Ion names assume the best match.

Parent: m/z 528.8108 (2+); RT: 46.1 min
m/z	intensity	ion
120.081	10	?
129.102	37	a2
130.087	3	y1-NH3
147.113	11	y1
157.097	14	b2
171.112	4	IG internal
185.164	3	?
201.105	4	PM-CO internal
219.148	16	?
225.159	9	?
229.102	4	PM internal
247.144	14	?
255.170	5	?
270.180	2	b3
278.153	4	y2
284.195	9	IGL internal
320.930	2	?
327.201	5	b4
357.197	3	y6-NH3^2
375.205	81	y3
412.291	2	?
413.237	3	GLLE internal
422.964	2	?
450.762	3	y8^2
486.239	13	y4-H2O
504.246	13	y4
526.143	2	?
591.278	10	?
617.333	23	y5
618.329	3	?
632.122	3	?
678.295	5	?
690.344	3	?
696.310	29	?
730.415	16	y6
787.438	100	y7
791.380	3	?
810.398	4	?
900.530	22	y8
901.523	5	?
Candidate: GVIGLLEPMK
Match probability: 99%
Lower-ranked matches: -
Modified residues: none
Formula: C48H85N11O13S
Precursor mass error: +2.0 ppm
Species: Homo sapiens
Precursor neutral mass: 1055.607 Da
Order not fixed by the main ion series: G1-V2

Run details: Sample: Homo sapiens. Fragmentation = HCD.